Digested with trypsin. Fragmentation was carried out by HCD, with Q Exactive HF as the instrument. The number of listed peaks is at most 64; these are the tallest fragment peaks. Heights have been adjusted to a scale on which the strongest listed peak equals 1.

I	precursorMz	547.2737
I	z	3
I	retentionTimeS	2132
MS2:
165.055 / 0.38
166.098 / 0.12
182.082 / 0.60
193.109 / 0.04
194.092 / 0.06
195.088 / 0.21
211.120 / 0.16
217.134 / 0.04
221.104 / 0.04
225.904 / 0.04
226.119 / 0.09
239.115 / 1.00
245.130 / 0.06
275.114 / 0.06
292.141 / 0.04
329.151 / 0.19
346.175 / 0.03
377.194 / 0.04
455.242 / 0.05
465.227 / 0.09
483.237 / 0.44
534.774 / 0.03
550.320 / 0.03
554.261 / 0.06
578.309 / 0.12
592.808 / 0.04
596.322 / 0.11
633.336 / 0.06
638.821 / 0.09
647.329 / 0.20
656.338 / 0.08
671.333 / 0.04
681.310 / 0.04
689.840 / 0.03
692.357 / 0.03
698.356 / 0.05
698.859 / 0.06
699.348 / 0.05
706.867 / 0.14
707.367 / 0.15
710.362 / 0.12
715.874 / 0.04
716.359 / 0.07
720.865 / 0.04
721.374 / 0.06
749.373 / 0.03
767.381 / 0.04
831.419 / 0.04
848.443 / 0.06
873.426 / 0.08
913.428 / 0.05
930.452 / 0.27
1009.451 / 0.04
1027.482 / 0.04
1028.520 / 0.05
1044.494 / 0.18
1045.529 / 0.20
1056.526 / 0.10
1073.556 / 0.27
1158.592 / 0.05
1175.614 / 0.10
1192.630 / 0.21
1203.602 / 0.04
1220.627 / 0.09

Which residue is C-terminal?
Tyrosine (Y).

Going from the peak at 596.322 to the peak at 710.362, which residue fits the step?
Peak-to-peak difference 114.040; matches asparagine (N), residue mass 114.043.

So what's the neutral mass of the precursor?
Applying (m/z − 1.00728) × 3 yields 1638.799 Da.

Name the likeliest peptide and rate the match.
HTPFLNGYRPQFY
Estimated confidence: 0.99

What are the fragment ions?
* 182.082 = y1
* 211.120 = a2
* 217.134 = int PF-CO
* 221.104 = b2-H2O
* 226.119 = int PQ
* 239.115 = b2
* 245.130 = int PF
* 329.151 = y2
* 346.175 = int TPF
* 377.194 = int GYR
* 455.242 = a4
* 465.227 = b4-H2O
* 483.237 = b4
* 534.774 = b9-H2O^2
* 554.261 = y4
* 578.309 = b5-H2O
* 596.322 = b5
* 647.329 = b11-H2O^2
* 656.338 = b11^2
* 692.357 = b6-H2O
* 710.362 = b6
* 720.865 = b12-H2O^2
* 749.373 = b7-H2O
* 767.381 = b7
* 873.426 = y6
* 913.428 = b8-NH3
* 930.452 = b8
* 1044.494 = y8

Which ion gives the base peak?
Identity of m/z 239.115: b2 - the first 2 residues (HT), charge 1+.

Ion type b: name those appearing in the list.
b2, b4, b5, b6, b7, b8 and b11.

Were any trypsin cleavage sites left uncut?
Zero.

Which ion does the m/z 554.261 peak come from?
m/z 554.261 is identified as y4, representing the last 4 residues (PQFY), charge 1+.